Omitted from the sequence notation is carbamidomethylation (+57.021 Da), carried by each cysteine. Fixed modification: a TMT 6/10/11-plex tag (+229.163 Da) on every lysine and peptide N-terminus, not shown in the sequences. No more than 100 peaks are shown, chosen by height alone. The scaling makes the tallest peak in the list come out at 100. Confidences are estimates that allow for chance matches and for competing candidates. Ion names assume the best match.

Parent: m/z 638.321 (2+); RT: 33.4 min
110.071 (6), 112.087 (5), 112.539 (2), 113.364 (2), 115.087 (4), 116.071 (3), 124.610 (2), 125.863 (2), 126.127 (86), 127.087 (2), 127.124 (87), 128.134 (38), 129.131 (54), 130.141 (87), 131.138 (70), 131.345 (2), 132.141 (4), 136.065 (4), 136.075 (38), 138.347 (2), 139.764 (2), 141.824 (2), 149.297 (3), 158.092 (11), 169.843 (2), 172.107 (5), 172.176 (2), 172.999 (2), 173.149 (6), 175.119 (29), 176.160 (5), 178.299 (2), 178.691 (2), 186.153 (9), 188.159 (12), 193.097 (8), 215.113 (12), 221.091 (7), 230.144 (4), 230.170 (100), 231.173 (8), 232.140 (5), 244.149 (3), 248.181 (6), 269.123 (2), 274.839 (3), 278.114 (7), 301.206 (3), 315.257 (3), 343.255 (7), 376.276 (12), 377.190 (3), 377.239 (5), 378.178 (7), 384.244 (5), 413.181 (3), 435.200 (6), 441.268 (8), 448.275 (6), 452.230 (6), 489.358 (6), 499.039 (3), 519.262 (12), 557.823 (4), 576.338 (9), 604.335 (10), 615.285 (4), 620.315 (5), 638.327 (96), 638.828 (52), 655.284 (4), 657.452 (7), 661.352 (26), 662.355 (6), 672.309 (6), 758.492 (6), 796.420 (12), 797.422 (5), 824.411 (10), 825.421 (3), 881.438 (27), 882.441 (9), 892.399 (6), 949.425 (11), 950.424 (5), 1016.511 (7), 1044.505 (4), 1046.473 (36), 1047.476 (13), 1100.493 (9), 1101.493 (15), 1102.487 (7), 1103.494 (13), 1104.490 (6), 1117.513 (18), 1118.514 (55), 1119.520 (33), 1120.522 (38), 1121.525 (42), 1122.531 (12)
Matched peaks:
175.119 → y(1)
232.140 → y(2)
452.230 → y(4)
615.285 → y(5)
672.309 → y(6)
892.399 → y(8)
949.425 → y(9)
384.244 → b(2)
441.268 → b(3)
604.335 → b(4)
661.352 → b(5)
824.411 → b(6)
881.438 → b(7)
1044.505 → b(8)
158.092 → y(1)-NH3
215.113 → y(2)-NH3
378.178 → y(3)-NH3
435.200 → y(4)-NH3
655.284 → y(6)-NH3
576.338 → a(4)
796.420 → a(6)
1016.511 → a(8)
278.114 → internal GGY
112.087 → R-NH3 immonium
136.075 → Y immonium
230.170 → intact tag
126.127 → reporter ion
127.124 → reporter ion
128.134 → reporter ion
129.131 → reporter ion
130.141 → reporter ion
131.138 → reporter ion
132.141 → reporter ion isotope
231.173 → intact tag isotope
662.355 → b(5) isotope
797.422 → a(6) isotope
825.421 → b(6) isotope
882.441 → b(7) isotope
950.424 → y(9) isotope
Rank 1: PGGYGYGYGR
Certainty: firm
Theoretical neutral mass: 1274.6247 Da
Intensity explained: 56%
Bond coverage: 9 of 9
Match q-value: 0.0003
Measured neutral mass: 1274.627 Da
Order not fixed by the main ion series: none

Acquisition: Species in the dataset: Homo sapiens and Mus musculus. Sample details: method: TMT isobaric labelling, high pH reversed-phase fractionation, nanoLC-MS/MS DDA; fraction: fraction 10. Peptides were produced with trypsin as the protease. How were the ions fragmented? By HCD.